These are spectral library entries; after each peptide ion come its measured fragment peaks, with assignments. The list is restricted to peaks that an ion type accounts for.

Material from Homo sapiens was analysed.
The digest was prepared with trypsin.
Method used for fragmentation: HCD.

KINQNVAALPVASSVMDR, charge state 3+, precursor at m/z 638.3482
169.134	61	int. PV-CO
175.119	33	y1
197.129	33	int. PV
211.144	2	int. LP
268.167	15	int. PVA
273.119	2	y2-NH3
355.200	4	int. PVAS
356.194	2	int. INQ
404.160	2	y3-NH3
421.187	9	y3
456.222	2	int. NQNV
520.258	8	y4
598.333	9	b5
607.289	15	y5
694.320	37	y6
697.402	17	b6
747.346	4	y7-H2O
765.357	73	y7
768.439	18	b7
811.483	6	a8
822.455	7	b8-NH3
839.476	65	b8
864.428	28	y8
924.566	5	a9
935.534	7	b9-NH3
943.474	4	y9-H2O
952.560	42	b9
961.479	100	y9
Posterior probability: 0.99

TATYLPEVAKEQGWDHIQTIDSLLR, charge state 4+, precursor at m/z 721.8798
136.076	11	immonium Y
145.097	38	a2
173.092	21	b2
175.119	4	y1
256.129	5	b3-H2O
274.139	9	b3
326.172	11	int. PEV
378.201	8	int. TYL
419.191	6	b4-H2O
488.319	12	y4
598.345	5	y10²⁺
603.346	6	y5
717.620	5	precursor-NH3⁴⁺
777.402	5	y13²⁺
779.076	57	y20³⁺
779.407	100	y20³⁺ iso1
816.772	12	y21³⁺
832.933	5	y14-NH3²⁺
871.119	8	y22³⁺
896.950	5	y15-H2O²⁺
897.451	6	y15-NH3²⁺
905.956	6	y15²⁺
928.505	7	y8-NH3
945.535	23	y8
970.012	11	y16²⁺
1005.524	14	y17²⁺
1058.616	9	y9
1119.582	4	y19²⁺
1159.597	5	y20-NH3²⁺
1168.106	21	y20²⁺
1168.606	34	y20²⁺ iso1
1195.678	5	y10
Posterior probability: 0.99